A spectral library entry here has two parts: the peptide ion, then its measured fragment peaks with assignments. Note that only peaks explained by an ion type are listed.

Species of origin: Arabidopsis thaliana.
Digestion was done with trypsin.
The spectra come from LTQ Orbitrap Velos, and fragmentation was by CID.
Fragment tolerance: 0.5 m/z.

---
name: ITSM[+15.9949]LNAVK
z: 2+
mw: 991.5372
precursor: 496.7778
ions:
  - [147.1, 707, "y1"]
  - [187.1, 1482, "a2"]
  - [215.2, 2505, "b2"]
  - [246.3, 1082, "y2"]
  - [299.2, 1136, "y3-H2O"]
  - [346.3, 716, "y6^2"]
  - [380.8, 5361, "y7-H2O^2"]
  - [390.1, 4070, "y7^2"]
  - [431.4, 3372, "y4"]
  - [440.3, 2449, "y8^2"]
  - [544.3, 1722, "y5 or b5-H2O"]
  - [691.4, 1028, "y6"]
  - [778.4, 10000, "y7"]
  - [779.4, 2205, "y7 13C"]
  - [846.4, 709, "b8"]
  - [879.4, 2559, "y8"]
Assignment confidence: confident, 99%